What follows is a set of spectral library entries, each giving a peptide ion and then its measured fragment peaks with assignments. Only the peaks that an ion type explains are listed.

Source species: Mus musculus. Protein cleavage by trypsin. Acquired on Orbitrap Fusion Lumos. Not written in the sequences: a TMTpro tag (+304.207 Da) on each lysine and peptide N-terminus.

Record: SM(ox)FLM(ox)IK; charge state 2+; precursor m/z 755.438
305.214 54 intact tag
364.252 18 a1
392.246 35 b1
451.320 100 y1
475.283 16 b2-CH4SO
539.281 13 b2
564.404 40 y2
622.352 32 b3-CH4SO
647.441 56 y3-CH4SO
658.354 19 a3
686.351 20 b3
711.439 13 y3
735.436 47 b4-CH4SO
760.525 25 y4-CH4SO
799.433 27 b4
882.470 33 b5-CH4SO
907.591 12 y5-CH4SO
946.470 11 b5
995.558 18 b6-CH4SO
How sure: near certain, 99%

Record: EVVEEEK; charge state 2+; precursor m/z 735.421
229.118 2 int VE
259.092 2 int EE
305.214 32 intact tag
406.262 19 a1
434.257 100 b1
451.319 50 y1
505.330 17 a2
533.325 76 b2
562.351 3 y2-H2O
580.362 35 y2
604.398 9 a3
632.393 59 b3
691.394 6 y3-H2O
709.405 38 y3
733.441 5 a4
761.436 52 b4
820.437 9 y4-H2O
838.447 43 y4
862.483 7 a5
890.478 37 b5
937.514 33 y5
991.526 5 a6
1019.520 32 b6
1036.580 25 y6
How sure: near certain, 99%

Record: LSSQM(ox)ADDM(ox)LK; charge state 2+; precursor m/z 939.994
305.214 67 intact tag
390.303 48 a1
418.298 100 b1
451.319 73 y1
505.330 46 b2
564.404 20 y2
574.349 10 b3-H2O
592.362 23 b3
647.440 42 y3-CH4SO
692.425 17 a4
702.410 10 b4-H2O
711.438 12 y3
720.419 31 b4
762.467 39 y4-CH4SO
803.460 10 b5-CH4SO
826.462 12 y4
874.492 12 b6-CH4SO
948.532 14 y6-CH4SO
989.522 31 b7-CH4SO
1104.547 30 b8-CH4SO
1141.556 9 y7-H2O
1168.541 11 b8
1397.685 10 y10-CH4SO
How sure: near certain, 99%

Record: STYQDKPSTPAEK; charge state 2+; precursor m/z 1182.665
305.214 57 intact tag
392.246 19 b1
451.320 58 y1
493.293 19 b2
580.362 32 y2
656.356 20 b3
748.452 100 y4
784.412 20 b4
849.497 19 y5
899.443 62 b5
1033.584 59 y7
1174.157 15 p-NH3^2
1303.748 11 a6
1331.748 26 b6
How sure: near certain, 99%

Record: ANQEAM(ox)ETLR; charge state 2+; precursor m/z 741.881
158.092 12 y1-NH3
175.118 100 y1
271.176 17 y2-NH3
288.202 24 y2
305.213 33 intact tag
348.256 29 a1
372.225 15 y3-NH3
376.251 63 b1
389.250 54 y3
462.298 13 a2
490.294 29 b2
618.352 27 b3
672.365 54 y6-CH4SO
719.401 27 a4
732.880 13 p-H2O^2
736.363 17 y6
747.393 54 b4
818.432 63 b5
901.463 14 b6-CH4SO
929.467 18 y8-CH4SO
1030.510 20 b7-CH4SO
1043.509 55 y9-CH4SO
1131.564 14 b8-CH4SO
1195.546 13 b8
How sure: near certain, 99%

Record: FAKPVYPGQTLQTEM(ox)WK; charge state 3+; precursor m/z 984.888
283.140 18 int PGQ
305.215 51 intact tag
384.189 9 int PGQT
424.288 13 a1
451.321 67 y1
452.283 39 b1
497.272 6 int PGQTL
504.348 11 int AK
523.320 30 b2
625.329 13 int PGQTLQ
637.400 48 y2
720.437 30 y3-CH4SO
784.438 11 y3
913.483 7 y4
927.626 16 a3
950.528 29 y5-CH4SO
955.623 100 b3
1014.525 15 y5
1078.582 16 y6-CH4SO
1123.751 11 a5
1142.582 10 y6
1151.746 59 b5
1191.665 7 y7-CH4SO
1286.814 37 a6
1292.724 8 y8-CH4SO
1314.809 90 b6
1468.882 7 b8
1574.846 18 y11-CH4SO
1679.985 10 b10-H2O
1811.072 8 b11
How sure: near certain, 99%